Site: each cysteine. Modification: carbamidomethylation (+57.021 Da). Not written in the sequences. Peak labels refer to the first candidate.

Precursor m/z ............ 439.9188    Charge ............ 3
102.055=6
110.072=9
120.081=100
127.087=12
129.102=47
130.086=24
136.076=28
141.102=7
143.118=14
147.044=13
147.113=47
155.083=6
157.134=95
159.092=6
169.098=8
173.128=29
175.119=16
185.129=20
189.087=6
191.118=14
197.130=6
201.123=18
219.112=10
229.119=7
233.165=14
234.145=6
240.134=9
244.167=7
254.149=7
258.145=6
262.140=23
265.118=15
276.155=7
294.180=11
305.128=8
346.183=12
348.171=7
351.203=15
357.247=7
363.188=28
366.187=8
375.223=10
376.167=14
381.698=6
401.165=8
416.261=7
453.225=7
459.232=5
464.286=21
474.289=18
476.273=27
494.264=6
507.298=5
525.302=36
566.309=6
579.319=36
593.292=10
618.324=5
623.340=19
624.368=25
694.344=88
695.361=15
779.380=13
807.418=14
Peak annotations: 147.11 -> y1 | 276.16 -> y2 | 363.19 -> y3 | 476.27 -> y4 | 623.34 -> y5 | 258.15 -> b2 | 525.30 -> b5 | 624.37 -> b6 | 129.10 -> y1-H2O | 130.09 -> y1-NH3 | 240.13 -> b2-H2O | 254.15 -> b5-H2O++ | 102.06 -> imm E | 120.08 -> imm F
Ranked matches:
  KELPGVAFLSEK	high
PTMs: none; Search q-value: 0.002; Precursor neutral mass: 1316.735 Da; Cleavage: one end was not made by the enzyme

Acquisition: Digested with trypsin. Ions fragmented via HCD.